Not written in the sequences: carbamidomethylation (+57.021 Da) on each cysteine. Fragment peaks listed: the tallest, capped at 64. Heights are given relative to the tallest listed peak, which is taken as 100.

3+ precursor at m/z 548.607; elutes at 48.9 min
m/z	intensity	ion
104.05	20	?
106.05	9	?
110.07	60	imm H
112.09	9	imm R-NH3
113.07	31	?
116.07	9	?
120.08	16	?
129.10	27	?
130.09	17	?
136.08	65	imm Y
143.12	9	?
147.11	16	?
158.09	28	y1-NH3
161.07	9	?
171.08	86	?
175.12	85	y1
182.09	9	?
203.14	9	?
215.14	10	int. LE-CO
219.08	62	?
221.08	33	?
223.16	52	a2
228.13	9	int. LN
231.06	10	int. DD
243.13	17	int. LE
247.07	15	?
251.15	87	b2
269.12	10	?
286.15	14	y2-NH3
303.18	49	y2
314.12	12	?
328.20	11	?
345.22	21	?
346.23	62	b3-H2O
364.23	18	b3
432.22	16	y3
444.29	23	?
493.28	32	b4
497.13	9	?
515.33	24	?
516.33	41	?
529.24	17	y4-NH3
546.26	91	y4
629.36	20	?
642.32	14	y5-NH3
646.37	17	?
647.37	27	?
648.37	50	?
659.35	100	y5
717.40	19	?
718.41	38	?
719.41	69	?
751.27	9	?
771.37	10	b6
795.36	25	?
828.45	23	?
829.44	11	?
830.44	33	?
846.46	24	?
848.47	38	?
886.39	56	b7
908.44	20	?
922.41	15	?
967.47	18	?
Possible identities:
1. HLLEYDDVLNEQR - 99%
Elemental formula: C71H110N20O25
Order taken from the database: H1-L2, Y5-D6

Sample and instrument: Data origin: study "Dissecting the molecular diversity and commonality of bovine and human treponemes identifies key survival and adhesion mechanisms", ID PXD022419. Sample conditions: material: cell pellet. enzyme=trypsin. MS used: Q Exactive.